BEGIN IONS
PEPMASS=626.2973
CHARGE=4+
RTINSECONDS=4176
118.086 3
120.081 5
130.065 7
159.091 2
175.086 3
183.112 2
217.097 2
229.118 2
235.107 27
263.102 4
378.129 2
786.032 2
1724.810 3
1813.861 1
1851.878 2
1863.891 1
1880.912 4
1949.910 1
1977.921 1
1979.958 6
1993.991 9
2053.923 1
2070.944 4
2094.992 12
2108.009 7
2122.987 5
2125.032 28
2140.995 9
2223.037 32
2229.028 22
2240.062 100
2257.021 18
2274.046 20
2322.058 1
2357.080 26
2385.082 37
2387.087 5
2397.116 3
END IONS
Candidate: DFDMLRC[Carbamidomethyl]MLGRVYRPC[Carbamidomethyl]WQV
Conf.: firm
Formula: C109H168N32O28S4
Matched intensity: 81%
Source protein: Pro-MCH (PMCH, P20382)
Position in protein: 147-165
Neutral mass: 2501.160 Da
What each peak is: 2240.062 y17; 2385.082 b18; 2223.037 y17-NH3; 2125.032 y16; 235.107 a2; 2357.080 a18; 2229.028 a17; 2257.021 b17; 1993.991 y15; 2108.009 y16-NH3; 120.081 imm F; 1880.912 y14; 2070.944 b16; 263.102 b2; 118.086 y1; 1724.810 y13; 378.129 b3; 229.118 y2-NH3; 159.091 imm W; 1863.891 y14-NH3; 1813.861 b14; 2053.923 b16-NH3

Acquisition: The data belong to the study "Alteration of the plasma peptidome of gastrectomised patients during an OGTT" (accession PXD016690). This one is from Homo sapiens. Experimental condition: material: blood plasma; extract: acetonitrile precipitation and HLB solid-phase extraction (peptides). The peptides were not produced by a protease digestion step. Source instrument: Q Exactive.